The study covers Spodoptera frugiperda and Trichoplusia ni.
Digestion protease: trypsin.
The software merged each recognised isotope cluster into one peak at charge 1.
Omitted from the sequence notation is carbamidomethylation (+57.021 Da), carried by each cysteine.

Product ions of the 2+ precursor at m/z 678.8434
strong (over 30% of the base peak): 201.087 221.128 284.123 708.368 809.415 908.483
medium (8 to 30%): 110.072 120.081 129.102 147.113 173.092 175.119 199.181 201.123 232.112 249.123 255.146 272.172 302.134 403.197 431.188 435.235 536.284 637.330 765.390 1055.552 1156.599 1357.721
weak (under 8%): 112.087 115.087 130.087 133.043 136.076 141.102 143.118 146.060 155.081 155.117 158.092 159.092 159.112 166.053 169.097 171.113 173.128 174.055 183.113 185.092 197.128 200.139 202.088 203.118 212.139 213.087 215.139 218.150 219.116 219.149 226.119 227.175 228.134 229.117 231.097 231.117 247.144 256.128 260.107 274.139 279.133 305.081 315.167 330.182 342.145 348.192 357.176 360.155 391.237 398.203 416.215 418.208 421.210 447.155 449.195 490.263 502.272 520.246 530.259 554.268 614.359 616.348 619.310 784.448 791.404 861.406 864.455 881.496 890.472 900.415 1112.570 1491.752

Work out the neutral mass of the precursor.
1355.672 Da = 2 × (m/z − 1.00728).

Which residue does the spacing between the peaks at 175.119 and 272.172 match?
The spacing of 97.053 matches proline (P), whose residue mass is 97.053.

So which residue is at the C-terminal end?
R = arginine.

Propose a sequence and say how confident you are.
AETFVTATTYPR (almost certain, 99%)

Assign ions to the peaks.
* 112.087 = imm. R-NH3
* 120.081 = imm. F
* 136.076 = imm. Y
* 158.092 = y1-NH3
* 173.092 = a2
* 173.128 = int VT-CO
* 175.119 = y1
* 183.113 = int VT-H2O
* 201.087 = b2
* 201.123 = int VT
* 202.088 = b2 M+1
* 213.087 = int ET-H2O
* 219.149 = int FV-CO
* 221.128 = int TF-CO
* 231.097 = int ET
* 247.144 = int FV
* 249.123 = int TF
* 255.146 = y2-NH3
* 272.172 = y2
* 274.139 = a3
* 284.123 = b3-H2O
* 302.134 = b3
* 330.182 = int TFV-H2O
* 348.192 = int TFV
* 418.208 = y3-NH3
* 431.188 = b4-H2O
* 435.235 = y3
* 530.259 = b5-H2O
* 536.284 = y4
* 637.330 = y5
* 708.368 = y6
* 791.404 = y7-H2O
* 809.415 = y7
* 890.472 = y8-H2O
* 908.483 = y8
* 1055.552 = y9
* 1156.599 = y10

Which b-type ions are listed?
b2 and b3.

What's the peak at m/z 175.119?
At m/z 175.119 the ion is y1, which denotes the last residue (R), charge 1+.